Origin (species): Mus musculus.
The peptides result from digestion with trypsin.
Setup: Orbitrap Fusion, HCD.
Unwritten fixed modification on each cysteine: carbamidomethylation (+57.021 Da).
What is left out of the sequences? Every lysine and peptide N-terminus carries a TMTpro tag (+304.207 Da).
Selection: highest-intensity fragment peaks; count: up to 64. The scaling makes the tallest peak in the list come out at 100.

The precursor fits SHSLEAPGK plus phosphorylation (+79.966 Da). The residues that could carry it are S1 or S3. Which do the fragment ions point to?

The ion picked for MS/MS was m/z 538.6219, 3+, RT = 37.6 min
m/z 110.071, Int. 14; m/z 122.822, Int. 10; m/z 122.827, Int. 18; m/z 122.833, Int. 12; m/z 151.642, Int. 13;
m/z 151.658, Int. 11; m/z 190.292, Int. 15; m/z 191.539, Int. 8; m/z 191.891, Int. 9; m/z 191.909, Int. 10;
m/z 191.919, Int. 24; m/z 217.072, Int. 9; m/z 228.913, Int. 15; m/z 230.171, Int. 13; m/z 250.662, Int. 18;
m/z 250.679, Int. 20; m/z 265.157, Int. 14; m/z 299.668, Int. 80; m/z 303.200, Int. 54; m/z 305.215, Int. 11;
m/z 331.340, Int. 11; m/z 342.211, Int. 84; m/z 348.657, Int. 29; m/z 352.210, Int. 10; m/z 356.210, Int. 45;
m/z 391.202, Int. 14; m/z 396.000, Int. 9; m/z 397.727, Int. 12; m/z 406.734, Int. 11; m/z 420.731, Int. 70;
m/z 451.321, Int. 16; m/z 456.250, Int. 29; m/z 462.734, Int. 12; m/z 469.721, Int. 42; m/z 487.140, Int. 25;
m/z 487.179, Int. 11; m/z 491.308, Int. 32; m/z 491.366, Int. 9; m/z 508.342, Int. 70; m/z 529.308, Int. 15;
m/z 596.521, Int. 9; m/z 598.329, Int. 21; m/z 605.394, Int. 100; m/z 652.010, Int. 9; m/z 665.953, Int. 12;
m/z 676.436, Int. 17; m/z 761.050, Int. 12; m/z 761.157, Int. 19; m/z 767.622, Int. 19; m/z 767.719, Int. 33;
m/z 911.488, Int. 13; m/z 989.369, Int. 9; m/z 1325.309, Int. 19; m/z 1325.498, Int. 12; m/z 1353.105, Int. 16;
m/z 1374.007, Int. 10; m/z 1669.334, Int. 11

The modification sits at S3, so the peptide is SHS[Phospho]LEAPGK. Supporting ion data: b_2++ at 265.157 and b_2+ at 529.308. Fit: S3, not S1.

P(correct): 0.95
Annotation:
451.321: y_1+
508.342: y_2+
605.394: y_3+
303.200: y_3++
676.436: y_4+
529.308: b_2+
265.157: b_2++
348.657: b_3++
469.721: b_5++
598.329: b_3-H3PO4+
299.668: b_3-H3PO4++
356.210: b_4-H3PO4++
420.731: b_5-H3PO4++
911.488: b_6-H3PO4+
456.250: b_6-H3PO4++
110.071: Imm-H
305.215: whole tag